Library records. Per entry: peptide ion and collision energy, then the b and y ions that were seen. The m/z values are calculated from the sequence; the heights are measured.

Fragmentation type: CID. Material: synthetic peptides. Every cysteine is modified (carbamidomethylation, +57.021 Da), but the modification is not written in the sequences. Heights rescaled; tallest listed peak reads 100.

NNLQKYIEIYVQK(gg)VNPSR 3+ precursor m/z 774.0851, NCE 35
229.093 [3] "b2"
262.151 [4] "y2"
342.177 [17] "b3"
359.204 [72] "y3"
381.201 [1] "b6++"
407.730 [11] "y6++"
437.743 [2] "b7++"
470.236 [20] "b4"
471.759 [11] "y7++"
473.247 [100] "y4"
502.264 [14] "b8++"
521.294 [24] "y8++"
558.806 [24] "b9++"
572.315 [93] "y5"
598.331 [4] "b5"
602.825 [17] "y9++"
640.338 [16] "b10++"
659.367 [11] "y10++"
689.872 [9] "b11++"
723.889 [7] "y11++"
753.901 [5] "b12++"
761.394 [10] "b6"
780.431 [2] "y12++"
814.453 [54] "y6"
861.962 [9] "y13++"
874.478 [31] "b7"
924.504 [28] "b14++"
926.010 [23] "y14++"
942.512 [76] "y7"
981.526 [55] "b15++"
990.039 [20] "y15++"
1003.521 [35] "b8"
1030.052 [6] "b16++"
1041.580 [33] "y8"
1046.581 [10] "y16++"
1073.568 [11] "b17++"
1103.603 [4] "y17++"
1116.605 [62] "b9"
1204.643 [17] "y9"
1279.668 [32] "b10"
1317.727 [2] "y10"
1378.737 [25] "b11"
1506.795 [10] "b12"

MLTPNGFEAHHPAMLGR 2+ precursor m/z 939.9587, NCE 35
345.224 [3] "y3"
346.180 [3] "b3"
476.265 [6] "y4"
547.302 [3] "y5"
549.755 [2] "b10++"
557.275 [2] "b5"
559.780 [1] "y10++"
614.297 [3] "b6"
633.314 [18] "y11++"
644.355 [100] "y6"
661.825 [9] "y12++"
702.330 [5] "b13++"
718.846 [4] "y13++"
761.365 [8] "b7"
767.373 [88] "y14++"
781.414 [48] "y7"
817.896 [29] "y15++"
824.392 [10] "b15++"
852.903 [4] "b16++"
874.438 [3] "y16++"
890.408 [23] "b8"
918.473 [63] "y8"
961.445 [8] "b9"
989.510 [28] "y9"
1098.504 [32] "b10"
1118.552 [12] "y10"
1235.563 [73] "b11"
1265.621 [4] "y11"
1322.642 [7] "y12"
1332.615 [7] "b12"
1403.652 [1] "b13"
1436.685 [6] "y13"
1533.738 [10] "y14"
1534.693 [5] "b14"
1647.777 [9] "b15"
1704.798 [5] "b16"

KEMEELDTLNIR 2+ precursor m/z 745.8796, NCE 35
258.145 [7] "b2"
288.203 [6] "y2"
389.185 [7] "b3"
402.246 [14] "y3"
487.269 [1] "y8++"
515.330 [16] "y4"
518.228 [10] "b4"
545.260 [1] "b9++"
602.282 [2] "b10++"
616.378 [100] "y5"
617.311 [29] "y10++"
647.271 [13] "b5"
681.832 [3] "y11++"
731.405 [67] "y6"
760.355 [15] "b6"
844.489 [63] "y7"
875.382 [60] "b7"
973.531 [61] "y8"
976.429 [14] "b8"
1089.513 [10] "b9"
1102.574 [38] "y9"
1203.556 [4] "b10"
1233.614 [73] "y10"
1316.640 [7] "b11"
1362.657 [51] "y11"

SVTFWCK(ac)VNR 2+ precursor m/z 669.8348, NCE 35
288.155 [8] "b3"
289.162 [24] "y2"
388.230 [13] "y3"
435.224 [7] "b4"
452.727 [16] "y6++"
526.261 [15] "y7++"
558.336 [21] "y4"
576.785 [100] "y8++"
621.303 [10] "b5"
626.319 [1] "y9++"
718.366 [62] "y5"
781.334 [5] "b6"
904.446 [71] "y6"
951.439 [6] "b7"
1050.508 [14] "b8"
1051.514 [28] "y7"
1152.562 [18] "y8"
1164.551 [8] "b9"

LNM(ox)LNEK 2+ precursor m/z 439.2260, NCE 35
147.113 [56] "y1"
228.134 [22] "b2"
276.155 [17] "y2"
325.663 [33] "y5++"
375.170 [33] "b3"
382.684 [78] "y6++"
390.198 [61] "y3"
488.254 [22] "b4"
503.282 [50] "y4"
602.297 [56] "b5"
650.318 [89] "y5"
731.339 [100] "b6"
764.361 [78] "y6"

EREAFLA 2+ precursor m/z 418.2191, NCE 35
203.139 [10] "y2"
243.619 [2] "b4++"
286.151 [4] "b2"
350.207 [8] "y3"
353.698 [3] "y6++"
373.695 [100] "b6++"
486.231 [6] "b4"
550.287 [2] "y5"
633.299 [27] "b5"
746.383 [34] "b6"

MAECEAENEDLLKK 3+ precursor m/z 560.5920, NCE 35
203.085 [9] "b2"
308.705 [4] "y5++"
332.127 [5] "b3"
388.292 [1] "y3"
430.248 [5] "y7++"
492.158 [3] "b4"
494.769 [7] "y8++"
501.376 [2] "y4"
530.288 [9] "y9++"
594.809 [2] "y10++"
616.403 [6] "y5"
621.201 [26] "b5"
674.824 [19] "y11++"
692.238 [11] "b6"
739.346 [43] "y12++"
767.332 [5] "b13++"
774.864 [100] "y13++"
821.280 [12] "b7"
859.488 [13] "y7"
988.531 [2] "y8"
1179.393 [2] "b10"